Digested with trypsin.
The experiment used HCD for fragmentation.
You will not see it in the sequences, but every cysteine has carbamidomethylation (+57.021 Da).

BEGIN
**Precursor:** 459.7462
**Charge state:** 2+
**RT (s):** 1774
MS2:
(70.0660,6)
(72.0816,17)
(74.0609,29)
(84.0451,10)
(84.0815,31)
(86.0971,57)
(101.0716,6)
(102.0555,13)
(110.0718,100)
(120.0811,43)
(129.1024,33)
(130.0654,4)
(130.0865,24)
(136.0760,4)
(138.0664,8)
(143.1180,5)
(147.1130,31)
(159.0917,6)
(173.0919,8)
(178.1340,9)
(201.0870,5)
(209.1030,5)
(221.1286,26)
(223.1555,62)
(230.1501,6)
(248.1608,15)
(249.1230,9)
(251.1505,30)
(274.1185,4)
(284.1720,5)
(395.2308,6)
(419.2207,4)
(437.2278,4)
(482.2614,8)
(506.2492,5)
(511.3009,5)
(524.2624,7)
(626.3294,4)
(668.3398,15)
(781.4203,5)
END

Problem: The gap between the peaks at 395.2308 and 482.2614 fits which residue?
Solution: The gap equals 87.0306 and corresponds to serine (S), which has a residue mass of 87.0320.

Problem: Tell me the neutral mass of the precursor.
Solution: 917.478 Da, obtained as 2 × (m/z − 1.00728).

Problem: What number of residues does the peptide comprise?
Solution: Peptide length = 7 residues.

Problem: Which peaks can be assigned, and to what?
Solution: 147.1130 = y1 +K, 248.1608 = y2 +T, 395.2308 = y3 +F, 482.2614 = y4 +S, 668.3398 = y5 +W, 781.4203 = y6 +I, 251.1505 = b2 +HI, 437.2278 = b3 +W, 524.2624 = b4 +S, 129.1024 = y1-18, 130.0865 = y1-17, 230.1501 = y2-18, 419.2207 = b3-18, 506.2492 = b4-18, 223.1555 = a2, 221.1286 = internal-FT-28, 249.1230 = internal-FT, 274.1185 = internal-WS, 74.0609 = immonium T, 84.0815 = immonium K-17, 86.0971 = immonium L/I, 110.0718 = immonium H, 120.0811 = immonium F, 159.0917 = immonium W

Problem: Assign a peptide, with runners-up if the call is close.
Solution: HIWSFTK (0.99)

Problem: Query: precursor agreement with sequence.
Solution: Referenced to the computed m/z of 459.7452, the error is +2.1 ppm.

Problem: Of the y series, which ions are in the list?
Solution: y1, y2, y3, y4, y5 and y6.

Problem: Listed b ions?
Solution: b2, b3 and b4.